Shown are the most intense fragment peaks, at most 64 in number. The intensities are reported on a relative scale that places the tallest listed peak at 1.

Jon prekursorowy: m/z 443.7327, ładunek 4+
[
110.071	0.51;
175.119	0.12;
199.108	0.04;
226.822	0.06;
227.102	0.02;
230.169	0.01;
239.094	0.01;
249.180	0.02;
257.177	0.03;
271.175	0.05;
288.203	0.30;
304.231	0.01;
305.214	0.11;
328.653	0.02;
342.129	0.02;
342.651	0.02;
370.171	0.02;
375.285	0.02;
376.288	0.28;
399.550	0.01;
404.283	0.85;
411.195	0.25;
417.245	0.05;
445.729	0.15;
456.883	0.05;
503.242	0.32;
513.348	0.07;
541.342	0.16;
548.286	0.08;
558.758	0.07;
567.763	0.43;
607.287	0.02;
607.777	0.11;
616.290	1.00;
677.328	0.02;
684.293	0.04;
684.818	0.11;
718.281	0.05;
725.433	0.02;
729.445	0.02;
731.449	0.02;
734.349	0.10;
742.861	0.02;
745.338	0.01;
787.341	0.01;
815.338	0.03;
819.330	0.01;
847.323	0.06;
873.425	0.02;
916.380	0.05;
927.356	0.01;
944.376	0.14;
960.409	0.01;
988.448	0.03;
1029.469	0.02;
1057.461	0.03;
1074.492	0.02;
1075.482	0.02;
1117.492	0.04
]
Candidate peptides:
1. (+304.21)-VHPEDRGEMELR	99%
Share of listed intensity explained: 87%
Cleavages seen: 11 of 11
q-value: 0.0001
Explained peaks: y1 at 175.12 | y2 at 288.20 | y3 at 417.25 | y4 at 548.29 | y5 at 677.33 | y6 at 734.35 | y7(2+) at 445.73 | y8(2+) at 503.24 | y9(2+) at 567.76 | y10(2+) at 616.29 | y10(3+) at 411.20 | y11(2+) at 684.82 | y11(3+) at 456.88 | b1 at 404.28 | b2 at 541.34 | b2(2+) at 271.18 | b10(2+) at 742.86 | y7-NH3 at 873.43 | y8-NH3 at 988.45 | y9-NH3 at 1117.49 | y9-H2O(2+) at 558.76 | y10-H2O(2+) at 607.29 | y10-NH3(2+) at 607.78 | a1 at 376.29 | a2 at 513.35 | int(PE-CO) at 199.11 | int(PE) at 227.10 | int(PED) at 342.13 | int(PEDRGE) at 684.29 | H immonium at 110.07 | cleaved tag at 305.21

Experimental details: Digestion was done with trypsin. For these measurements the instrument was Orbitrap Fusion Lumos.